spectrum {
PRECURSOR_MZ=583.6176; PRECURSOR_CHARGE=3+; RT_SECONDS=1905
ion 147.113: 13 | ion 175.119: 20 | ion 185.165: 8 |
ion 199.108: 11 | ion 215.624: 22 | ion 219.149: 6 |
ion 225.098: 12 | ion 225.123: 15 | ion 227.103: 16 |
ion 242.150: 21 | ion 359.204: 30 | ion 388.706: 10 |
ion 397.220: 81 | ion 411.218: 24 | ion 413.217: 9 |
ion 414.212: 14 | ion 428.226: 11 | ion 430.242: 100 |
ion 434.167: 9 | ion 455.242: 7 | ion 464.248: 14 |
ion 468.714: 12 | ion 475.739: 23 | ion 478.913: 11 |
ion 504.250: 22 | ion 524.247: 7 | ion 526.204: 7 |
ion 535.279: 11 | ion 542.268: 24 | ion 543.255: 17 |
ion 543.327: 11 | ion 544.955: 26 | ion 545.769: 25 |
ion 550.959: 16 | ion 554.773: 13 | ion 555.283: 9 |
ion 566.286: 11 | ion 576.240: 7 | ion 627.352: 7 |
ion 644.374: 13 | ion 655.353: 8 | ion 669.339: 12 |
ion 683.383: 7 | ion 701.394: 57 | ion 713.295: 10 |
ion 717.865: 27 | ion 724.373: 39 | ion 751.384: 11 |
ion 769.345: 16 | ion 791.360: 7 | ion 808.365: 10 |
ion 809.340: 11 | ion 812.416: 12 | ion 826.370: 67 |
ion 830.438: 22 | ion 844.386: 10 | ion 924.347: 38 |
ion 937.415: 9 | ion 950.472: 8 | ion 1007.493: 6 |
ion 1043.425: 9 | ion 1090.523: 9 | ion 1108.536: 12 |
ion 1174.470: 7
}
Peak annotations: 175.119 [y1 +R]; 430.242 [y4 +PAS]; 215.624 [y4 2+]; 543.327 [y5 +L]; 644.374 [y6 +T]; 701.394 [y7 +G]; 830.438 [y8 +E]; 464.248 [y9 2+ +P]; 414.212 [b3 +RQE]; 542.268 [b4 +Q]; 655.353 [b5 +L]; 413.217 [y4-NH3]; 627.352 [y6-NH3]; 683.383 [y7-H2O]; 455.242 [y9-H2O 2+]; 724.373 [b6-H3PO4]; 411.218 [b7-H3PO4 2+]; 950.472 [b8-H3PO4]; 475.739 [b8-H3PO4 2+]; 1007.493 [b9-H3PO4]; 504.250 [b9-H3PO4 2+]; 1108.536 [b10-H3PO4]; 554.773 [b10-H3PO4 2+]; 550.959 [precursor-H3PO4 3+]; 199.108 [internal-PE-CO]; 227.103 [internal-PE]; 242.150 [internal-QL]
Candidate: RQEQLS(ph)PEGTLPASR (99%)
Precursor error: +3.2 ppm
Explained intensity: 48%
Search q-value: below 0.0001
Neutral mass: 1747.831 Da

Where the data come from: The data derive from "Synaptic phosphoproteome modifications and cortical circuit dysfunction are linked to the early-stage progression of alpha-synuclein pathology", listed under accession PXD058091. Material from Mus musculus was analysed. Sample conditions: strain: C57; material: sensorimotor cortex homogenate; treatment: monomeric alpha-synuclein (control); time: 3 months post-injection; extract: phosphopeptide enrichment (PolyMAC). The protease here was trypsin. How were the spectra acquired? On Orbitrap Fusion Lumos, using HCD.